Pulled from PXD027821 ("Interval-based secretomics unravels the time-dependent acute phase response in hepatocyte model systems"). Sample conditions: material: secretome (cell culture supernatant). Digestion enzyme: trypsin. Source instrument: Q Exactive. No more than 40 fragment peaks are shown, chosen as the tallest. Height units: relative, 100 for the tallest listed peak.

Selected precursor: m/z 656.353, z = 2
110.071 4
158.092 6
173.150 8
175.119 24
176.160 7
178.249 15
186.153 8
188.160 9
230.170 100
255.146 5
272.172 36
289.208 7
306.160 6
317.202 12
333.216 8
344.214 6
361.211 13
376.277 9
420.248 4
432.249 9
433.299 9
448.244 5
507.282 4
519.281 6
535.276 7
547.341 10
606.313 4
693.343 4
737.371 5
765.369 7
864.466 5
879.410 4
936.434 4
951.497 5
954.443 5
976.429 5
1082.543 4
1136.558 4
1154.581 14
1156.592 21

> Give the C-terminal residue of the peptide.
Lysine (K)

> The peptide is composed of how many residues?
Its length is 9 residues.

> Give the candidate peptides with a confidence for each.
[TMT6plex]-MASSSGEGK[TMT6plex]
Chance of being right: 0.99
Also possible: none

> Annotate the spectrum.
230.170 = cleaved tag, 333.216 = a1, 361.211 = b1, 376.277 = y1, 432.249 = b2, 433.299 = y2, 519.281 = b3, 606.313 = b4, 693.343 = b5, 879.410 = b7, 936.434 = b8, 951.497 = y8

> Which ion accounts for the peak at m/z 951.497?
What appears at m/z 951.497 is y8, namely the last 8 residues (ASSSGEGK), charge 1+.

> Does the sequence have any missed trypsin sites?
Missed cleavages: none.

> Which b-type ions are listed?
b1, b2, b3, b4, b5, b7 and b8.

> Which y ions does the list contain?
y1, y2 and y8.